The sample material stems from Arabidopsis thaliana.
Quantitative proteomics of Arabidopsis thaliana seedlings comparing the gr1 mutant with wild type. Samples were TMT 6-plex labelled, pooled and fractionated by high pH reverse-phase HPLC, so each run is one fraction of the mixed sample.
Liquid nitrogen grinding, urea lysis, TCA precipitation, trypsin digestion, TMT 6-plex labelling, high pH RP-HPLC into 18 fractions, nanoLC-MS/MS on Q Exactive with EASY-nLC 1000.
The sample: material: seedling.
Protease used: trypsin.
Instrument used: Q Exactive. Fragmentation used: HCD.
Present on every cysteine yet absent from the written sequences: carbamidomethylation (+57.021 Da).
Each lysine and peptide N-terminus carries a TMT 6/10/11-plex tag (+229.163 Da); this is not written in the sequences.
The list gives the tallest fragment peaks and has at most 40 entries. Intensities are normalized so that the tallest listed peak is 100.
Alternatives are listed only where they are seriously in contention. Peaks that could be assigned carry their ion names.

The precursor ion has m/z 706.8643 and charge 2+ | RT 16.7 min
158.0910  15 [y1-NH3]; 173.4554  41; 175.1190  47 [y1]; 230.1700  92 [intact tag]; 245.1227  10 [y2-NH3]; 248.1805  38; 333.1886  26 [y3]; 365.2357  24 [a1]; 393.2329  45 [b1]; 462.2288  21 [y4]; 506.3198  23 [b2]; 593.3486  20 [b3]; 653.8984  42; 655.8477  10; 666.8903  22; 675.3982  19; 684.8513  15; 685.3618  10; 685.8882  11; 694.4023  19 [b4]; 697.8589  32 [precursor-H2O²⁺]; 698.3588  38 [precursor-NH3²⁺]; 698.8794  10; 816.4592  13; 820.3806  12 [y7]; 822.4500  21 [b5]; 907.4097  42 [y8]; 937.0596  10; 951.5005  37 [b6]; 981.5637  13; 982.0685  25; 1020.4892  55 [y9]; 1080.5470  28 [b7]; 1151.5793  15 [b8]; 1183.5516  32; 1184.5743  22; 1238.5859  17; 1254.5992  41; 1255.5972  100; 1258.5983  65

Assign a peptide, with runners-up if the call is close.
YLSTQEEASR
P(correct): 99%